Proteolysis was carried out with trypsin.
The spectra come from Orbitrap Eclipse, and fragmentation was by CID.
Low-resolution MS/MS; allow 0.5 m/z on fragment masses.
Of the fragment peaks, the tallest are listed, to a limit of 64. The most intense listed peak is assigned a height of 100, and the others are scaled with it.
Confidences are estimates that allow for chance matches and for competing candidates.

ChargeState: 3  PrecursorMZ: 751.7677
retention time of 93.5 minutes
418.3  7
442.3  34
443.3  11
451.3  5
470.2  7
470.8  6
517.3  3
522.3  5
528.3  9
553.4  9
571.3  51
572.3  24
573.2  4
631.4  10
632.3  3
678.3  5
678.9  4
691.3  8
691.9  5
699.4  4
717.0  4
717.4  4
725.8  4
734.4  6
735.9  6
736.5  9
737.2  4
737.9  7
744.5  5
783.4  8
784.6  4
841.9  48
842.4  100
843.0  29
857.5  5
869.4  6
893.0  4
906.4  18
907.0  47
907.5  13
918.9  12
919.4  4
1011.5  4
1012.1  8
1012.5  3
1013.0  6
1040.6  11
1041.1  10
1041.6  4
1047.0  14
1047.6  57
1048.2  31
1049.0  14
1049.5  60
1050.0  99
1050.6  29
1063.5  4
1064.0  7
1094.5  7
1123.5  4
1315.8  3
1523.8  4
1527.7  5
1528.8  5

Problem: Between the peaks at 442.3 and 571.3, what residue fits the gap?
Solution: The peaks are 129.0 apart, matching glutamate (E) with residue mass 129.0.

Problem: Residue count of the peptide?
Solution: 18 residues in total.

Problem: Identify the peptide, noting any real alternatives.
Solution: [TMTpro]-LVNLLTGVAERPDEPLGR (prob. 0.99)

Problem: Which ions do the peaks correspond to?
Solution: 442.3 = y4, 571.3 = y5, 783.4 = y7, 470.2 = y8 2+, 918.9 = y17 2+, 418.3 = b1, 517.3 = b2, 631.4 = b3, 744.5 = b4, 857.5 = b5, 735.9 = b11 2+, 842.4 = b13 2+, 907.0 = b14 2+, 1011.5 = b16 2+, 1040.6 = b17 2+, 553.4 = y5-H2O, 443.3 = y4 isotope, 572.3 = y5 isotope, 632.3 = b3 isotope

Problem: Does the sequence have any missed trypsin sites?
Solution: No.

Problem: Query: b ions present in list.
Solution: b1, b2, b3, b4, b5, b11, b13, b14, b16 and b17.

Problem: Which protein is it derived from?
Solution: Siderophore biosynthesis non-ribosomal peptide synthetase modules, Bacillibactin synthetase component F (KY5_0487c, A0A291Q1Y7), residues 2386 to 2403.

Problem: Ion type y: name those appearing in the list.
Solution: y4, y5, y7, y8 and y17.